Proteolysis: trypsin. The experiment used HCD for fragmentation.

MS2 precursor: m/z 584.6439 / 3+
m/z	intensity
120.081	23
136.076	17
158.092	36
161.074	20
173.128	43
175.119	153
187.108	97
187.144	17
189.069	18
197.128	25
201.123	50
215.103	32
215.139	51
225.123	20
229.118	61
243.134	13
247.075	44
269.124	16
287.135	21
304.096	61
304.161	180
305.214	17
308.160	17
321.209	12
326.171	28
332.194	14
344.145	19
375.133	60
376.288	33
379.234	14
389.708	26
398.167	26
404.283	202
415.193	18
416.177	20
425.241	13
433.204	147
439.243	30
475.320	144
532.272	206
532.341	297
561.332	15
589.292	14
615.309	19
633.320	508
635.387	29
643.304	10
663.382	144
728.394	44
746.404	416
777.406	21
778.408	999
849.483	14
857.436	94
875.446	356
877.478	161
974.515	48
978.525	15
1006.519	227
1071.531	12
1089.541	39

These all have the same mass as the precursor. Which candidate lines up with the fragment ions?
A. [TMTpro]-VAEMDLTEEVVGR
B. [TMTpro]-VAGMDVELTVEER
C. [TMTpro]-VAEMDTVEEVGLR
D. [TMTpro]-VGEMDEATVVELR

Option B.

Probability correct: 0.99
Matched peaks: 778.408 (b5), 633.320 (y5), 746.404 (y6), 875.446 (y7), 532.341 (b3), 1006.519 (b7), 532.272 (y4), 404.283 (b1), 304.161 (y2), 877.478 (b6), 175.119 (y1), 433.204 (y3), 475.320 (b2), 663.382 (b4), 187.108 (internal-DV-CO), 857.436 (y7-H2O), 304.096 (internal-GMD), 229.118 (internal-VE), 375.133 (internal-AGMD), 215.139 (internal-LT), 201.123 (internal-TV), 974.515 (y8), 247.075 (internal-MD), 728.394 (y6-H2O), 173.128 (internal-TV-CO), 1089.541 (y9), 158.092 (y1-NH3), 376.288 (a1), 215.103 (internal-DV), 635.387 (a4), 197.128 (internal-LT-H2O), 287.135 (y2-NH3), 416.177 (y3-NH3), 225.123 (internal-EL-H2O), 161.074 (internal-GM-CO), 344.145 (internal-DVE), 615.309 (y5-H2O), 189.069 (internal-GM), 415.193 (y3-H2O), 187.144 (internal-LT-CO), 308.160 (y5-H2O^2), 305.214 (cleaved tag), 978.525 (a7), 849.483 (a6), 243.134 (internal-EL), 1071.531 (y9-H2O)